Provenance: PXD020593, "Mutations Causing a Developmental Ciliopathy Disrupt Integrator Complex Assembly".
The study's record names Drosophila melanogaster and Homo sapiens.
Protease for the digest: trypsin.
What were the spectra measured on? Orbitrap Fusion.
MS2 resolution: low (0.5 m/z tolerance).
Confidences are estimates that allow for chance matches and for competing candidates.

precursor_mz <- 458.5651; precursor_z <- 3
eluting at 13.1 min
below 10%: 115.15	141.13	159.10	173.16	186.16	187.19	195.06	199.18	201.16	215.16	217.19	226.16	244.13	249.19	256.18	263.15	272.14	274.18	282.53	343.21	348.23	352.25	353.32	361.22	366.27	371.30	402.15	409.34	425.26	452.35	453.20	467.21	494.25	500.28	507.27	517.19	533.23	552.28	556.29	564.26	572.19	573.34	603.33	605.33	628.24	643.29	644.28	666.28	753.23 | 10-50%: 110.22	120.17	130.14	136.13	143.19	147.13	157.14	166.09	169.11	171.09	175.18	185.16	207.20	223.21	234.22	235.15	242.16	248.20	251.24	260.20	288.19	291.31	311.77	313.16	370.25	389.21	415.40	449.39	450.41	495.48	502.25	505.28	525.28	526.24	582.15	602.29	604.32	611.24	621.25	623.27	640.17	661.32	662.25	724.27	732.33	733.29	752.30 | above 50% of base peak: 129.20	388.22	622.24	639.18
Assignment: HLDTDGLPHPGSK
Confidence: 99%
Calculated monoisotopic mass: 1372.6735 Da
Mass error: -0.0 ppm
Intensity explained: 35%
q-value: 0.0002
From protein: DNA-directed RNA polymerase I subunit RPA2 (Polr1B, P20028)
Observed mass: 1372.673 Da
What each peak is: 147.13 -> y1, 388.22 -> y4, 525.28 -> y5, 622.24 -> y6, 311.77 -> y6(2+), 251.24 -> b2, 366.27 -> b3, 467.21 -> b4, 582.15 -> b5, 639.18 -> b6, 752.30 -> b7, 425.26 -> b8(2+), 129.20 -> y1-H2O, 564.26 -> b5-H2O, 533.23 -> b10-H2O(2+), 234.22 -> y2 or b4(2+), 110.22 -> H immonium, 389.21 -> y4+i, 623.27 -> y6+i, 640.17 -> b6+i, 753.23 -> b7+i